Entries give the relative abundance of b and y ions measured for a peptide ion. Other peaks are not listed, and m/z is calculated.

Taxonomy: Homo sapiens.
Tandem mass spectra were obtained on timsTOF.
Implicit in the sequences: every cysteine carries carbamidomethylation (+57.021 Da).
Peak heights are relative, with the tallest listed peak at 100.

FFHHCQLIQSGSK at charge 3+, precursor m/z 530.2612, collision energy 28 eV
Mz: 506.257, ab: 15, ann: y5;
Mz: 542.263, ab: 72, ann: b8++;
Mz: 569.262, ab: 31, ann: b4;
Mz: 619.341, ab: 68, ann: y6;
Mz: 647.820, ab: 100, ann: y11++;
Mz: 1020.514, ab: 60, ann: y9

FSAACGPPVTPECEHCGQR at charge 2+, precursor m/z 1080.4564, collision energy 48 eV
Mz: 360.199, ab: 45, ann: y3;
Mz: 520.230, ab: 100, ann: y4;
Mz: 594.234, ab: 46, ann: b6;
Mz: 657.289, ab: 62, ann: y5;
Mz: 887.408, ab: 11, ann: b9;
Mz: 946.362, ab: 68, ann: y7;
Mz: 988.456, ab: 12, ann: b10;
Mz: 1172.457, ab: 55, ann: y9

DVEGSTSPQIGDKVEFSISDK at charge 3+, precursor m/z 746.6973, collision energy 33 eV
Mz: 215.103, ab: 33, ann: b2;
Mz: 262.140, ab: 32, ann: y2;
Mz: 344.145, ab: 29, ann: b3;
Mz: 349.172, ab: 28, ann: y3;
Mz: 401.167, ab: 25, ann: b4;
Mz: 462.256, ab: 40, ann: y4;
Mz: 488.199, ab: 40, ann: b5;
Mz: 549.288, ab: 49, ann: y5;
Mz: 612.809, ab: 33, ann: y11++;
Mz: 669.351, ab: 42, ann: y12++;
Mz: 676.278, ab: 24, ann: b7;
Mz: 696.356, ab: 31, ann: y6;
Mz: 781.907, ab: 64, ann: y14++;
Mz: 825.399, ab: 5, ann: y7;
Mz: 825.423, ab: 36, ann: y15++;
Mz: 875.947, ab: 68, ann: y16++;
Mz: 919.463, ab: 86, ann: y17++;
Mz: 924.467, ab: 12, ann: y8;
Mz: 947.973, ab: 100, ann: y18++;
Mz: 1012.495, ab: 62, ann: y19++;
Mz: 1052.562, ab: 27, ann: y9

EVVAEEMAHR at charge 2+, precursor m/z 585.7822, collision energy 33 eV
Mz: 229.118, ab: 27, ann: b2;
Mz: 312.178, ab: 22, ann: y2;
Mz: 328.187, ab: 38, ann: b3;
Mz: 383.215, ab: 41, ann: y3;
Mz: 399.224, ab: 37, ann: b4;
Mz: 514.255, ab: 100, ann: y4;
Mz: 528.266, ab: 28, ann: b5;
Mz: 643.298, ab: 32, ann: y5;
Mz: 657.309, ab: 27, ann: b6;
Mz: 772.341, ab: 48, ann: y6;
Mz: 843.378, ab: 66, ann: y7;
Mz: 859.387, ab: 25, ann: b8;
Mz: 942.446, ab: 65, ann: y8

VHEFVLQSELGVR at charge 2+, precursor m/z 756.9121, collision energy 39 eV
Mz: 237.135, ab: 51, ann: b2;
Mz: 366.177, ab: 69, ann: b3;
Mz: 444.293, ab: 57, ann: y4;
Mz: 513.246, ab: 31, ann: b4;
Mz: 612.314, ab: 32, ann: b5;
Mz: 660.367, ab: 9, ann: y6;
Mz: 725.398, ab: 76, ann: b6;
Mz: 788.426, ab: 88, ann: y7;
Mz: 901.510, ab: 16, ann: y8;
Mz: 1000.579, ab: 24, ann: y9;
Mz: 1147.647, ab: 100, ann: y10;
Mz: 1276.690, ab: 35, ann: y11

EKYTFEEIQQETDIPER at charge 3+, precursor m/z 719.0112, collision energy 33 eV
Mz: 401.214, ab: 79, ann: y3;
Mz: 421.208, ab: 9, ann: b3;
Mz: 494.241, ab: 25, ann: y8++;
Mz: 514.298, ab: 81, ann: y4;
Mz: 584.780, ab: 59, ann: b9++;
Mz: 629.325, ab: 77, ann: y5;
Mz: 669.324, ab: 48, ann: b5;
Mz: 679.333, ab: 47, ann: y11++;
Mz: 730.373, ab: 100, ann: y6;
Mz: 798.367, ab: 98, ann: b6;
Mz: 859.416, ab: 47, ann: y7;
Mz: 927.409, ab: 42, ann: b7;
Mz: 987.474, ab: 92, ann: y8;
Mz: 1013.492, ab: 66, ann: y16++;
Mz: 1115.533, ab: 24, ann: y9;
Mz: 1168.552, ab: 81, ann: b9

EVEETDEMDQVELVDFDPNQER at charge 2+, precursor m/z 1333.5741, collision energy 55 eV
Mz: 432.220, ab: 45, ann: y3;
Mz: 487.203, ab: 52, ann: b4;
Mz: 643.316, ab: 90, ann: y5;
Mz: 703.278, ab: 45, ann: b6;
Mz: 758.343, ab: 100, ann: y6;
Mz: 832.321, ab: 20, ann: b7;
Mz: 905.411, ab: 38, ann: y7;
Mz: 963.361, ab: 34, ann: b8;
Mz: 1020.438, ab: 47, ann: y8;
Mz: 1078.388, ab: 29, ann: b9;
Mz: 1119.506, ab: 50, ann: y9;
Mz: 1206.447, ab: 38, ann: b10;
Mz: 1232.591, ab: 14, ann: y10;
Mz: 1305.515, ab: 34, ann: b11;
Mz: 1361.633, ab: 32, ann: y11;
Mz: 1434.558, ab: 5, ann: b12;
Mz: 1460.702, ab: 30, ann: y12;
Mz: 1547.642, ab: 46, ann: b13;
Mz: 1646.710, ab: 30, ann: b14

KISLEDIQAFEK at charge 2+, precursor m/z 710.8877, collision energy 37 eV
Mz: 423.224, ab: 57, ann: y3;
Mz: 494.261, ab: 60, ann: y4;
Mz: 571.345, ab: 32, ann: b5;
Mz: 622.320, ab: 100, ann: y5;
Mz: 686.372, ab: 70, ann: b6;
Mz: 735.404, ab: 62, ann: y6;
Mz: 799.456, ab: 60, ann: b7;
Mz: 850.430, ab: 13, ann: y7;
Mz: 927.515, ab: 45, ann: b8;
Mz: 979.473, ab: 24, ann: y8;
Mz: 998.552, ab: 38, ann: b9;
Mz: 1092.557, ab: 39, ann: y9;
Mz: 1179.589, ab: 67, ann: y10;
Mz: 1274.663, ab: 19, ann: b11;
Mz: 1292.673, ab: 31, ann: y11

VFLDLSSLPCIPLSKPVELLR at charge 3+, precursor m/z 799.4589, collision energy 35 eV
Mz: 247.144, ab: 63, ann: b2;
Mz: 475.255, ab: 53, ann: b4;
Mz: 576.361, ab: 77, ann: y10++;
Mz: 588.339, ab: 72, ann: b5;
Mz: 632.903, ab: 76, ann: y11++;
Mz: 675.371, ab: 23, ann: b6;
Mz: 726.451, ab: 20, ann: y6;
Mz: 761.445, ab: 65, ann: y13++;
Mz: 762.403, ab: 85, ann: b7;
Mz: 817.987, ab: 45, ann: y14++;
Mz: 835.963, ab: 73, ann: b15++;
Mz: 861.503, ab: 100, ann: y15++;
Mz: 905.019, ab: 72, ann: y16++;
Mz: 961.561, ab: 48, ann: y17++;
Mz: 1019.074, ab: 72, ann: y18++;
Mz: 1054.662, ab: 26, ann: y9;
Mz: 1075.616, ab: 55, ann: y19++;
Mz: 1132.571, ab: 8, ann: b10;
Mz: 1149.151, ab: 70, ann: y20++;
Mz: 1151.715, ab: 18, ann: y10;
Mz: 1264.799, ab: 39, ann: y11

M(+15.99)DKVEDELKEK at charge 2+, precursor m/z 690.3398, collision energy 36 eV
Mz: 263.070, ab: 18, ann: b2;
Mz: 276.155, ab: 58, ann: y2;
Mz: 391.165, ab: 22, ann: b3;
Mz: 404.250, ab: 30, ann: y3;
Mz: 490.233, ab: 86, ann: b4;
Mz: 619.276, ab: 34, ann: b5;
Mz: 646.377, ab: 81, ann: y5;
Mz: 734.303, ab: 41, ann: b6;
Mz: 761.404, ab: 22, ann: y6;
Mz: 863.345, ab: 19, ann: b7;
Mz: 890.447, ab: 100, ann: y7;
Mz: 976.429, ab: 40, ann: b8;
Mz: 989.515, ab: 92, ann: y8;
Mz: 1104.524, ab: 8, ann: b9